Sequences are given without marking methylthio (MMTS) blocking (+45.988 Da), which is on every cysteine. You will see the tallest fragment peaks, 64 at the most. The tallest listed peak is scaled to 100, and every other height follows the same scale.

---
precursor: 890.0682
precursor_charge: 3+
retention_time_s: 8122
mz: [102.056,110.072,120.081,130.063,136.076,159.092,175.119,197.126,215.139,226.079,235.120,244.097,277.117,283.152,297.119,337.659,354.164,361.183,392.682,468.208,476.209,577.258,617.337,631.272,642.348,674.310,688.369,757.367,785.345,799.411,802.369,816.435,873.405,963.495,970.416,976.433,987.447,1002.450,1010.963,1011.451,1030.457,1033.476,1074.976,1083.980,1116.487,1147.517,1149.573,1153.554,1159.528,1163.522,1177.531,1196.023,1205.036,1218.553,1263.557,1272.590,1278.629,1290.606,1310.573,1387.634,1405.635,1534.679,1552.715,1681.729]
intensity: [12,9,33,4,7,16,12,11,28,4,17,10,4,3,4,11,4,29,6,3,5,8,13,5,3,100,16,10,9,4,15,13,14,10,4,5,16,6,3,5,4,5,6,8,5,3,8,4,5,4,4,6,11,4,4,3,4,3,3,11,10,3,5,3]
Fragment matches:
mz,ion
175.12,y1 +R
361.18,y3 +GE
476.21,y4 +D
577.26,y5 +T
674.31,y6 +P
337.66,y6^2
802.37,y7 +Q
873.41,y8 +A
987.45,y9 +N
1116.49,y10 +E
1263.56,y11 +F
1030.46,b8
1177.53,b9 +F
1290.61,b10 +L
1405.64,b11 +D
1552.72,b12 +F
785.35,y7-17
392.68,y7-18^2
970.42,y9-17
354.16,b3-18
468.21,b4-18
631.27,b5-18
1159.53,b9-18
1387.63,b11-18
102.06,a1
215.14,a2
235.12,int(PH)
277.12,int(FE)
757.37,int(PHFFLD)
110.07,imm H
120.08,imm F
136.08,imm Y
What it could be:
1) EIENYPHFFLDFENAQPTDGER (confidence 99%)
Share of listed intensity explained: 66%
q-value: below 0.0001
Observed mass: 2667.183 Da

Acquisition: Sample from Gallus gallus. Sample details: strain: specific-pathogen-free White Leghorn; material: spleen; time: 4 days post-infection. Proteolysis was carried out with trypsin. Note that the instrument was Q Exactive.